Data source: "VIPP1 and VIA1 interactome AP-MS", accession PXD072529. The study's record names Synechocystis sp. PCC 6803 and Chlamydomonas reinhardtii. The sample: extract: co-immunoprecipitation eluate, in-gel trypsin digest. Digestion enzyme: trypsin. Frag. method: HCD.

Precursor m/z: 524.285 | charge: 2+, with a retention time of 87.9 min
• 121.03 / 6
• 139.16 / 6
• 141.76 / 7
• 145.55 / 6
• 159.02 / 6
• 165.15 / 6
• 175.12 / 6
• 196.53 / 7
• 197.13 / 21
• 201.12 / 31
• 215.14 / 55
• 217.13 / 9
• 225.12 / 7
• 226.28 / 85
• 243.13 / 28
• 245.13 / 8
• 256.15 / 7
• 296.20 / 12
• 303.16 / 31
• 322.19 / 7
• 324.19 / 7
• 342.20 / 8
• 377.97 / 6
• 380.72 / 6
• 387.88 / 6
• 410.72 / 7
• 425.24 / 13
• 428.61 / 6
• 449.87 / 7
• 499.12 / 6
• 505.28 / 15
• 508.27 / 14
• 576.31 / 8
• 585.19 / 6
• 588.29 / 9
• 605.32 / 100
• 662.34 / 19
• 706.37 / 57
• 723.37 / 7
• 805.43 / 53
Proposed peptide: ELVTPWFR, probability 99%
Matched intensity: 60%; Cleavages seen: 6 of 7; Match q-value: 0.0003; Taxon: Chlamydomonas reinhardtii; Order taken from the database: E1-L2
Fragment annotation:
605.32,y4
706.37,y5
215.14,a2
805.43,y6
303.16,y4++
201.12,int. VT
243.13,b2
508.27,y3
425.24,b4-H2O
588.29,y4-NH3
342.20,b3
225.12,b2-H2O
322.19,y2
324.19,b3-H2O
175.12,y1